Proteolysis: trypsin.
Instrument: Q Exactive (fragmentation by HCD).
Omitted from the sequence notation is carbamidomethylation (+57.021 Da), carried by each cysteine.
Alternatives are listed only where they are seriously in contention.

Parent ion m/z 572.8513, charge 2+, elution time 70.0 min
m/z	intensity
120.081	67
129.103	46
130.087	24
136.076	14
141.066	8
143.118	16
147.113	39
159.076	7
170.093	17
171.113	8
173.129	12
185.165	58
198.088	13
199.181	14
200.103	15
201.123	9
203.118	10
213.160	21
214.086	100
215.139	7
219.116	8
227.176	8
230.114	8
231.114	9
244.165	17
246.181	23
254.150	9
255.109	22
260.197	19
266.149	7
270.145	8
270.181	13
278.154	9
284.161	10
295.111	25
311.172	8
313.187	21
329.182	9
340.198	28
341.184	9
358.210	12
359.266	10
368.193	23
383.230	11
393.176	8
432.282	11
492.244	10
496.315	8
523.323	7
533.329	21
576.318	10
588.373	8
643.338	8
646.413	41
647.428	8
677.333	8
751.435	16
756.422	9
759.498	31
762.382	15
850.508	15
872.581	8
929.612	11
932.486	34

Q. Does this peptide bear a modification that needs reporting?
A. Modifications to report: none.

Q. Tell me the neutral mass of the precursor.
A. 1143.688 Da. Working: subtract the proton mass 1.00728 from the m/z, then multiply by 2.

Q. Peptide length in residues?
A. 12 residues in total.

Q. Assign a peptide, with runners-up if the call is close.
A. GGTGLIITSVVK
Match probability: 99%

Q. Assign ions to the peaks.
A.
147.113 → y1
246.181 → y2
432.282 → y4
533.329 → y5
646.413 → y6
759.498 → y7
872.581 → y8
129.103 → y1-H2O
130.087 → y1-NH3
198.088 → b3-H2O
255.109 → b4-H2O
368.193 → b5-H2O
329.182 → int. GTGL
Probably mixed in: IVGIDAGAGIMK, 2+, precursor 572.82. Ions: b2 213.160, b3 270.181, y2 278.154, y6 576.318, y8 762.382, y10 932.486